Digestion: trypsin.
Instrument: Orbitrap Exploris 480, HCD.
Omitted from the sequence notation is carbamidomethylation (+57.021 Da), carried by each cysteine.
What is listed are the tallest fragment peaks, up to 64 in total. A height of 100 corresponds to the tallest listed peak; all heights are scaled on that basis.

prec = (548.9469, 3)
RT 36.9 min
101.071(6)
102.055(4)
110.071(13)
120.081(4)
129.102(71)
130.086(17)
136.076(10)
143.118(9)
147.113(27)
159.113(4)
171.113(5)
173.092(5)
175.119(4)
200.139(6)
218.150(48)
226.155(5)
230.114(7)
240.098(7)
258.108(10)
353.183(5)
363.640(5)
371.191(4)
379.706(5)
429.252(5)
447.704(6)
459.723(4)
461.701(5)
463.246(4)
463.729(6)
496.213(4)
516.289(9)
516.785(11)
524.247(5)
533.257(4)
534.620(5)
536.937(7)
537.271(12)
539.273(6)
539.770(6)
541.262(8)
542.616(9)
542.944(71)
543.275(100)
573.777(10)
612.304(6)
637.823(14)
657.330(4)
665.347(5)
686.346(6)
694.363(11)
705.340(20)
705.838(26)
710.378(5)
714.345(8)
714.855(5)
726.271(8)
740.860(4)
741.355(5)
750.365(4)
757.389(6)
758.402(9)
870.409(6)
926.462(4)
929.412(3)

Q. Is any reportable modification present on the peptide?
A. Yes. Modification(s): deamidation on N12.

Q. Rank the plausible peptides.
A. QEIKVECPKEAN(+0.98)AK, probability 0.98

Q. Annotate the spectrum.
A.
101.071,a1
102.055,imm(E)
129.102,y1-H2O
130.086,y1-NH3
147.113,y1
200.139,y2-H2O
218.150,y2
226.155,PK internal
230.114,a2
240.098,b2-H2O
258.108,b2
353.183,b3-H2O
371.191,b3
379.706,y7++
459.723,y8++
463.246,y12+++
524.247,y9++
533.257,y5
541.262,PKEAN(+0.98) internal
542.944,precursor-H2O+++
543.275,precursor-NH3+++
573.777,y10++
612.304,b10-H2O++
637.823,y11++
694.363,y12++
705.340,b12-H2O++
705.838,b12-NH3++
710.378,b6-NH3
714.345,b12++
740.860,b13-H2O++
741.355,b13-NH3++
758.402,y7
870.409,b7-NH3